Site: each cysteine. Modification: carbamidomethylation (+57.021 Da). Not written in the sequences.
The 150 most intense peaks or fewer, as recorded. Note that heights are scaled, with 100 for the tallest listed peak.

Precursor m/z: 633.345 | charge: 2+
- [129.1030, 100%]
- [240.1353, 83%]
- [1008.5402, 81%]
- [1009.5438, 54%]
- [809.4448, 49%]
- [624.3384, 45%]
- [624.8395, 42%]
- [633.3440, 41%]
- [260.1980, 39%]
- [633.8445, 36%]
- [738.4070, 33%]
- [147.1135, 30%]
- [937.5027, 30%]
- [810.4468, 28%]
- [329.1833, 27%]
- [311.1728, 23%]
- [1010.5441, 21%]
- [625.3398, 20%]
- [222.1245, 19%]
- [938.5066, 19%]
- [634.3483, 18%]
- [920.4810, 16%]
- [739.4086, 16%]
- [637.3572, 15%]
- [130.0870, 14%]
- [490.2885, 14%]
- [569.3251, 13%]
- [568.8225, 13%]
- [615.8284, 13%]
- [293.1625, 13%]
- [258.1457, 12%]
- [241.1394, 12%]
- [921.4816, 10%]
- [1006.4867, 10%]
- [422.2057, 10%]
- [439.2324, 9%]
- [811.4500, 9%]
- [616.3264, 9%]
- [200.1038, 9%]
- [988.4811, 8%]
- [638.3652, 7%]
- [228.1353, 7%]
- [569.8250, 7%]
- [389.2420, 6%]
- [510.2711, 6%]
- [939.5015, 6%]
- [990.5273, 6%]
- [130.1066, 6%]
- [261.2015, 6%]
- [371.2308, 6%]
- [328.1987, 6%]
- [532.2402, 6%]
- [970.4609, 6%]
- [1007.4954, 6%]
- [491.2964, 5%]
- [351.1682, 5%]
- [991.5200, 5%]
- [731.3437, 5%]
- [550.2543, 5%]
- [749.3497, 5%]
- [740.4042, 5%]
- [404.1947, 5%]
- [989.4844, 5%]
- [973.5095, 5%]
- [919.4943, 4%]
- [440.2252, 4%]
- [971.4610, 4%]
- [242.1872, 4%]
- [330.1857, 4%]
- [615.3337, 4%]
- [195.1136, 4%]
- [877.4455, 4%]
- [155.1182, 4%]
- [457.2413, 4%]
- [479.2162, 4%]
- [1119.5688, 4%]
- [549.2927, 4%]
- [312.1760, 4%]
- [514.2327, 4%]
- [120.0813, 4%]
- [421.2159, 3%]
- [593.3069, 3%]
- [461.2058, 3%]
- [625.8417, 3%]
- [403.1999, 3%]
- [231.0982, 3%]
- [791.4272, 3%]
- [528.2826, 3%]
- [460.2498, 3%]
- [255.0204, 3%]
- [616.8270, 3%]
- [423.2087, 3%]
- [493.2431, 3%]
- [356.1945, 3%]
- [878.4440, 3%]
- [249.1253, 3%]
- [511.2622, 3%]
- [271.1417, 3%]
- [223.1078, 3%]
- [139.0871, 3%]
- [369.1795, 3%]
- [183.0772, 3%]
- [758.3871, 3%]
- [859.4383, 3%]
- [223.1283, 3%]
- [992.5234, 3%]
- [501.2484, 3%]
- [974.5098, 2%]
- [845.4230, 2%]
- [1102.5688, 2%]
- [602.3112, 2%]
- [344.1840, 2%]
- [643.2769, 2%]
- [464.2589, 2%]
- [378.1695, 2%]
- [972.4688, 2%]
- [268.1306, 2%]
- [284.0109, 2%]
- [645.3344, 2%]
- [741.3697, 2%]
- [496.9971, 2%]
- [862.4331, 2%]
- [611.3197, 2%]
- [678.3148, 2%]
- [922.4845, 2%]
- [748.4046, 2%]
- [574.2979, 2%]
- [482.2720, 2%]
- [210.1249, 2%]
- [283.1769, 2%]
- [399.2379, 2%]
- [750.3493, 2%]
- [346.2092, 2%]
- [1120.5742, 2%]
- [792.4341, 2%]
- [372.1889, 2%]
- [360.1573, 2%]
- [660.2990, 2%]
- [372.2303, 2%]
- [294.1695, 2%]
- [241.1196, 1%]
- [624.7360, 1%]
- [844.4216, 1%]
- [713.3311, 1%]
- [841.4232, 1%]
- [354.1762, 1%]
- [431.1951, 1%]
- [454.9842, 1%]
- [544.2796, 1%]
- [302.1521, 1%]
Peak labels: 147.11 y1 +K, 260.20 y2 +I, 389.24 y3 +E, 490.29 y4 +T, 637.36 y5 +F, 738.41 y6 +T, 809.44 y7 +A, 937.50 y8 +Q, 1008.54 y9 +A, 568.82 y10++ +K, 258.15 b2 +EK, 329.18 b3 +A, 457.24 b4 +Q, 528.28 b5 +A, 877.45 b8 +TFT, 1006.49 b9 +E, 1119.57 b10 +I, 129.10 y1-H2O, 130.09 y1-NH3, 242.19 y2-H2O, 371.23 y3-H2O, 791.43 y7-H2O, 919.49 y8-H2O, 920.48 y8-NH3, 460.25 y8-H2O++, 990.53 y9-H2O, 240.14 b2-H2O, 241.12 b2-NH3, 311.17 b3-H2O, 510.27 b5-H2O, 611.32 b6-H2O, 758.39 b7-H2O, 859.44 b8-H2O, 988.48 b9-H2O, 624.34 parent-H2O++, 633.34 parent++, 200.10 internal-AQ, 231.10 internal-TE, 249.13 internal-TF, 271.14 internal-AQA, 328.20 internal-KAQ, 344.18 internal-TEI, 360.16 internal-FTE-H2O, 372.19 internal-AQAT, 378.17 internal-FTE, 399.24 internal-KAQA, 479.22 internal-TFTE, 120.08 Imm-F, 130.11 y1-H2O isotope, 241.14 b2-H2O isotope, 261.20 y2 isotope, 312.18 b3-H2O isotope, 330.19 b3 isotope, 372.23 y3-H2O isotope, 491.30 y4 isotope, 569.33 y10++ isotope, 569.83 y10++ 2nd isotope, 624.84 parent-H2O++ isotope, 625.34 parent-H2O++ 2nd isotope, 625.84 parent-H2O++ 3rd isotope, 633.84 parent++ isotope, 634.35 parent++ 2nd isotope, 638.37 y5 isotope, 739.41 y6 isotope, 792.43 y7-H2O isotope, 810.45 y7 isotope, 811.45 y7 2nd isotope, 878.44 b8 isotope, 921.48 y8-NH3 isotope, 922.48 y8-NH3 2nd isotope, 938.51 y8 isotope, 939.50 y8 2nd isotope, 989.48 b9-H2O isotope, 1007.50 b9 isotope, 1009.54 y9 isotope, 1010.54 y9 2nd isotope, 1120.57 b10 isotope
Top hit: EKAQATFTEIK - 99%
Calculated mass: 1264.6663 Da
Matched intensity: 81%
Bond coverage: 10 of 10
Measured neutral mass: 1264.675 Da

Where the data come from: Derived from Homo sapiens. Proteins were proteolysed with trypsin. Fragment ions were generated by HCD.